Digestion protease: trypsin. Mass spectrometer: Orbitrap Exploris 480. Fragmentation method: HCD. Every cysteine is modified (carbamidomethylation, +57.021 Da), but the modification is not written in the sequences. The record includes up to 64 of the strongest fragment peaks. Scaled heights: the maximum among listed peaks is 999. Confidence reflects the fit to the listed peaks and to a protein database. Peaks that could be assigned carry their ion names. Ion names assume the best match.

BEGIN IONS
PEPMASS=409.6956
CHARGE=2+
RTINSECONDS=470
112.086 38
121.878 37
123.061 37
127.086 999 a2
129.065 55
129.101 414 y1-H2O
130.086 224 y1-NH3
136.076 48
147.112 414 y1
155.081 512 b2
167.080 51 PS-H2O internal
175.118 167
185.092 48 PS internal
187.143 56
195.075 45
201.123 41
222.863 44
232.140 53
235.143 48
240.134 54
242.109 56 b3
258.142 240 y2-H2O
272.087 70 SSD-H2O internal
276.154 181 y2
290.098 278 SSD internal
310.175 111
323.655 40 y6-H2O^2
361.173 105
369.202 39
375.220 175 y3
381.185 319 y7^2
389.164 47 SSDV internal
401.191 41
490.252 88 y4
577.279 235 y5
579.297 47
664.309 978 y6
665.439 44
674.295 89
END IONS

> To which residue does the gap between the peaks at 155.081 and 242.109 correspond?
The residue matching the gap of 87.028 is serine (S), residue mass 87.032.

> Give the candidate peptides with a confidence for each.
GPSSDVEK, probability 99%

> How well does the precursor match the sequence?
Theoretical m/z = 409.6982, thus error = -6.2 ppm.

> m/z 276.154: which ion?
The ion y2 gives the peak at m/z 276.154; it corresponds to the last 2 residues (EK), charge 1+.

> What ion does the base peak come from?
At m/z 127.086 the ion is a2, which denotes the first 2 residues (GP), charge 1+, minus CO.

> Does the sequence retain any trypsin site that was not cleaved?
There are none.